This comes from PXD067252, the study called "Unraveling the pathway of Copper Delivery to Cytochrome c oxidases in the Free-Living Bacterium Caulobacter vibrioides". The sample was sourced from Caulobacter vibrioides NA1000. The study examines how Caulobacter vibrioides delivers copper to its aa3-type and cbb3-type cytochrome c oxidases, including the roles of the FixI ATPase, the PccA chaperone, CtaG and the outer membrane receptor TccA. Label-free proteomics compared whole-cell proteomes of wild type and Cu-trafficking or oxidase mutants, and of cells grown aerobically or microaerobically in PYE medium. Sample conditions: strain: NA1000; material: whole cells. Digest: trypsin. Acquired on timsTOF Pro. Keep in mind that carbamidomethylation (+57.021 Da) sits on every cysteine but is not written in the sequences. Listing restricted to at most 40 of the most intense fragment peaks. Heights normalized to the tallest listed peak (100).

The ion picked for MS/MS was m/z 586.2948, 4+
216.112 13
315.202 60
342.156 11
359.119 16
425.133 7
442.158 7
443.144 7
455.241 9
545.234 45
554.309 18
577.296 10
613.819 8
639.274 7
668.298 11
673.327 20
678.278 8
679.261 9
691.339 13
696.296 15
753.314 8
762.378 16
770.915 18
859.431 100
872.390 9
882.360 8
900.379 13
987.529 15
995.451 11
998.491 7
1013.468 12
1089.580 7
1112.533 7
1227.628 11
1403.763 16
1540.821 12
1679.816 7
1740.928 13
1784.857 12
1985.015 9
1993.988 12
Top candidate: GWNDETVHGFLVKPANFDPAK (almost certain, 99%)
Molecular formula: C108H156N28O31 | Cleavages seen: 10 of 20 | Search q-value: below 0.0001 | Source protein: Acylamino-acid-releasing enzyme (CCNA_02065, A0A0H3C9P9) | Protein's organism: Caulobacter vibrioides
Peak identities: a2 at 216.112, y3 at 315.202, int. HGF at 342.156, int. NDE at 359.119, int. HGFL at 455.241, int. PANFD at 545.234, y5 at 577.296, y6-H2O at 673.327, y6 at 691.339, y7 at 762.378, y14^2+ at 770.915, y8 at 859.431, y9 at 987.529, y13 at 1403.763, y14 at 1540.821, y16 at 1740.928, y18 at 1985.015